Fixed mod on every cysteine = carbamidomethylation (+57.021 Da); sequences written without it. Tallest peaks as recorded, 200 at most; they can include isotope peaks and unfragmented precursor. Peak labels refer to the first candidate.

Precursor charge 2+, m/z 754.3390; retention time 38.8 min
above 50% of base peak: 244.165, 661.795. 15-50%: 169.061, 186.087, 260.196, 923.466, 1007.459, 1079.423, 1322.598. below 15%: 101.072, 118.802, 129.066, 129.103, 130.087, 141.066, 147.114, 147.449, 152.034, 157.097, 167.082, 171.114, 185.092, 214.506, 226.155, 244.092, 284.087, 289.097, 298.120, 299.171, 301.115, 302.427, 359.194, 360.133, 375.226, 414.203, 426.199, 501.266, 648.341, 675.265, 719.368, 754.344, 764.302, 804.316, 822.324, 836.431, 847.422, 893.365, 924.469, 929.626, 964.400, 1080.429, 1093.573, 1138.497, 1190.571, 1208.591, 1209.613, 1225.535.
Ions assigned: 101.072 imm. Q; 129.103 y1-H2O; 130.087 y1-NH3; 147.114 y1; 157.097 internal-PS-CO; 167.082 internal-PS-H2O; 169.061 b2-NH3; 185.092 internal-PS; 186.087 b2; 226.155 y2-H2O; 244.165 y2; 289.097 internal-CQ; 359.194 y3; 360.133 internal-CQA; 501.266 y5; 648.341 y6; 661.795 y12²⁺; 719.368 y7; 847.422 y8; 1007.459 y9; 1138.497 y10; 1225.535 y11; 1322.598 y12
Rank 1: GQPSMCQAFAADPK, 99%
Formula: C63H98N18O21S2
Mass error: +2.6 ppm
Share of listed intensity explained: 58%
Backbone bonds with an ion: 11 of 13
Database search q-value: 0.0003
Protein: Fibroblast growth factor-binding protein 2 (FGFBP2, Q9BYJ0)
Position in protein: 76-89
Species: Homo sapiens
Observed mass: 1506.663 Da

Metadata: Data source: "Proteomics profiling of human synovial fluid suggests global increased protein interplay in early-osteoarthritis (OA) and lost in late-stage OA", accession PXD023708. Taxonomy: Homo sapiens. Experimental condition: material: synovial fluid; clinical group: knee osteoarthritis. Peptides were produced with trypsin as the protease. The instrument in this experiment was Q Exactive HF-X; ions were fragmented by HCD.